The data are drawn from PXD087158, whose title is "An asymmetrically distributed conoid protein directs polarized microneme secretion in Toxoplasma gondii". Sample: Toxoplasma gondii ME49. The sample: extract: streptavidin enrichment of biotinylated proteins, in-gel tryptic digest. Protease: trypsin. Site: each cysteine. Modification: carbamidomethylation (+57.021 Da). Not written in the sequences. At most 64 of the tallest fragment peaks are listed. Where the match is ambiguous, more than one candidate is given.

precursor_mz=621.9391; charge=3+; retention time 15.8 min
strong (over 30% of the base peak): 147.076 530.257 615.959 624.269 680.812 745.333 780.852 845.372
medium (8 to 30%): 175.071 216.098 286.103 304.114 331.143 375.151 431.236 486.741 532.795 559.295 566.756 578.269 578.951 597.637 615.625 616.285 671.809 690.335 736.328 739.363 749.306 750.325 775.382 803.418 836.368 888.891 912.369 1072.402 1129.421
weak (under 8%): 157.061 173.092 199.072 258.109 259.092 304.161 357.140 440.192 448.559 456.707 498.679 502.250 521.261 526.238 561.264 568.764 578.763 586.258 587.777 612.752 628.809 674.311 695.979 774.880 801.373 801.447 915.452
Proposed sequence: SSEAEIDCGEKQPEER
Confidence: 0.99
Elemental formula: C73H118N22O33S; Calculated monoisotopic mass: 1862.7952 Da; Error: +0.1 ppm; Intensity explained: 55%; Backbone bonds with an ion: 11 of 15; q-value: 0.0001; From protein: Uncharacterized protein (TGME49_297340, S8F8B7); Position in protein: 460-475; Protein's organism: Toxoplasma gondii; Neutral mass: 1862.795 Da; Stretches of unproven order: E10-Q12, P13-E14, E15-R16
Peak labels: y13^2 (780.852), y12^2 (745.333), y14^2 (845.372), y11^2 (680.812), y10^2 (624.269), y4 (530.257), a2 (147.076), y14-H2O^2 (836.368), b3-H2O (286.103), y12-H2O^2 (736.328), b2 (175.071), y8^2 (486.741), b3 (304.114), y11-H2O^2 (671.809), y9^2 (566.756), b4 (375.151), y15^2 (888.891), y7 (915.452), y2 (304.161), b2-H2O (157.061), b4-H2O (357.140)
Further peaks fit a co-eluting peptide: EEREKEEELMQQQR, 3+, precursor 621.29. Ions: b2 (259.092), y3 (431.236), y4 (559.295), y5 (690.335), b6 (801.373), y6 (803.418)